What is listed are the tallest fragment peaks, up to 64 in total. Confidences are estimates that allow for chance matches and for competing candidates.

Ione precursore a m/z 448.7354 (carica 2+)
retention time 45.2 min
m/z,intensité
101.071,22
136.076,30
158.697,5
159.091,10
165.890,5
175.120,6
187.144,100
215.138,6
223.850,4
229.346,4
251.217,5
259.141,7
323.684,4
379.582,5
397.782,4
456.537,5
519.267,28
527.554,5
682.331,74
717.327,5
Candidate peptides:
1) TLYGWTR (confidence 90%)
PTMs: none | Backbone bonds with an ion: 3 of 6
Marked peaks: 187.144 = a2; 682.331 = y5; 136.076 = Imm-Y; 519.267 = y4; 159.091 = Imm-W; 259.141 = y2-NH3; 215.138 = b2; 175.120 = y1

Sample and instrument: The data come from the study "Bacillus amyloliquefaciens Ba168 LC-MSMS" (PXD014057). Sample organism: Bacillus amyloliquefaciens. Recorded for this sample: strain: Ba168 (CGMCC 6462); material: culture supernatant proteins; medium: inorganic nitrogen medium (glucose, ammonium sulfate); time: 72 h; extract: ammonium sulfate precipitate, tryptic digest. Proteins were proteolysed with trypsin. The measurements were made on Q Exactive.